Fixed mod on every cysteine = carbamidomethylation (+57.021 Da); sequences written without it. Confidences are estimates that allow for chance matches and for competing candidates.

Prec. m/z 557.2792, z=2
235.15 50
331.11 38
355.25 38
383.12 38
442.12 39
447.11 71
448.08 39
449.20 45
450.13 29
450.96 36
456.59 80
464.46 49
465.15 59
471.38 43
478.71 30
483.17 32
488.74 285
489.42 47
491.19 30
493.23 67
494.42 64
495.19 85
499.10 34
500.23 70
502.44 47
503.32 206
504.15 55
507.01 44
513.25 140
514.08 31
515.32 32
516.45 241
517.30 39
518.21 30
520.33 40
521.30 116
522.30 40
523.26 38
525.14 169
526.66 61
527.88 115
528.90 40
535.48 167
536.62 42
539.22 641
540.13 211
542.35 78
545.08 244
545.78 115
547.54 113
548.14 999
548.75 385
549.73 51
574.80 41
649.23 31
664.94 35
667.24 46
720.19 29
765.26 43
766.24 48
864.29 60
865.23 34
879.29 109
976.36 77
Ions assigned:
  766.24 y6
  879.29 y7 +L
  976.36 y8 +P
  488.74 y8^2+
  235.15 b2 +HP
  548.14 prec-H2O^2+
Proposed sequence: HPLVM[Dioxidation]GNWK, probability 60%; HPLVMGNW[Dioxidation]K, probability 25%
The fragments leave the site open.
Source protein: Triosephosphate isomerase (tpiA, P0A860)

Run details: Taxon: Escherichia coli. Sample conditions: method: C18 nanoLC, Orbitrap Fusion Lumos, positive mode, DDA CID. Cleaved with trypsin. Note that fragmentation was by CID. Low-resolution MS/MS; allow 0.5 m/z on fragment masses.